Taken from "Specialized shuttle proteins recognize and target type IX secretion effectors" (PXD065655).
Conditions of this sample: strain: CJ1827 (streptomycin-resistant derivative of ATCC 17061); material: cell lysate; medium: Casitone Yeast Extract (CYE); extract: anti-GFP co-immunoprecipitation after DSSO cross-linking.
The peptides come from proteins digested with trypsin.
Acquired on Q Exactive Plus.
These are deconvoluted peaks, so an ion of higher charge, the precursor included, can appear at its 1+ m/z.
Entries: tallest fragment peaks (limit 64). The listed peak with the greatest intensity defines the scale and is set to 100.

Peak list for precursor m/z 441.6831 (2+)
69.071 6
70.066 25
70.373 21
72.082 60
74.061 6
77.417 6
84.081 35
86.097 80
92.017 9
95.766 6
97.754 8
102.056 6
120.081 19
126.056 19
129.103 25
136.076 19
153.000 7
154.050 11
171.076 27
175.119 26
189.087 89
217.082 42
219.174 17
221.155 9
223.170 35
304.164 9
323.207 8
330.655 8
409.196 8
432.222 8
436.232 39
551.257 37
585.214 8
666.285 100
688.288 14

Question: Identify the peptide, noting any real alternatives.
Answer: SEDDFNR [0.95]

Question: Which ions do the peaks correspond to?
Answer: 175.119 y1 | 436.232 y3 | 551.257 y4 | 666.285 y5 | 217.082 b2 | 189.087 a2 | 102.056 imm(E) | 120.081 imm(F)

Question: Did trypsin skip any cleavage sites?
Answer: Zero.

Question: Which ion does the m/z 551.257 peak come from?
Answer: That's y4 at m/z 551.257, in other words the last 4 residues (DFNR), charge 1+.